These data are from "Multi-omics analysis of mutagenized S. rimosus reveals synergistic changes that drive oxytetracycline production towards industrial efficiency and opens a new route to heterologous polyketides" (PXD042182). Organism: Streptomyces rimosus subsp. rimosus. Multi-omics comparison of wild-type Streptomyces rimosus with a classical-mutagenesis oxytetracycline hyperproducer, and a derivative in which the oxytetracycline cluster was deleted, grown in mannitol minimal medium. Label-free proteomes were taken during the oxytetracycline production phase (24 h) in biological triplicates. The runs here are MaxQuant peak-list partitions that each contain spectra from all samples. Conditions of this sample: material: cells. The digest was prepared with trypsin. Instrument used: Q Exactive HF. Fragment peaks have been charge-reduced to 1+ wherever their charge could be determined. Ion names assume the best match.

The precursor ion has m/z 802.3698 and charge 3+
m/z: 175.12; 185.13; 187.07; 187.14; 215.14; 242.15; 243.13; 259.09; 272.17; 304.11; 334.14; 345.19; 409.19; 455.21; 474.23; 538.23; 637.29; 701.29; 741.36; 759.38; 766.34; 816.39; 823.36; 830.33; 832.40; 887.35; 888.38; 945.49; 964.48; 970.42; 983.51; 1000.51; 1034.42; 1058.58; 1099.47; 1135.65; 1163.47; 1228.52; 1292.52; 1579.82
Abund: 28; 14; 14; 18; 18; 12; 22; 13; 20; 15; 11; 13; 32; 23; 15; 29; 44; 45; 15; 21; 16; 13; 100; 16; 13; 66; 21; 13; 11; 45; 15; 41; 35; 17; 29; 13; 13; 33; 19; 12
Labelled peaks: 175.12 = y1+; 185.13 = b2+; 187.07 = int(GE); 215.14 = int(LE-CO); 242.15 = b3+; 243.13 = int(LE); 334.14 = int(EFG); 345.19 = y3-CH4SO+; 409.19 = y3+; 474.23 = y4-CH4SO+; 538.23 = y4+; 637.29 = y5-CH4SO+; 701.29 = y5+; 741.36 = b7-H2O+; 759.38 = b7+; 766.34 = y6-CH4SO+; 823.36 = y7-CH4SO+; 830.33 = y6+; 887.35 = y7+; 888.38 = y14++; 970.42 = y8-CH4SO+; 1000.51 = b9+; 1034.42 = y8+; 1099.47 = y9-CH4SO+; 1163.47 = y9+; 1228.52 = y10-CH4SO+; 1292.52 = y10+
ID: ALGWTTEQILEEFGEYESM(+15.99)R
Certainty: near certain
Calculated monoisotopic mass: 2404.0893 Da | Error: -0.7 ppm | Bonds covered: 14 of 19 | From protein: DNA-directed RNA polymerase subunit beta (rpoB, A0ABY3Z409) | Protein positions: 228-247 | Order taken from the database: A1-L2, W4-T6, Q8-I9, S18-M19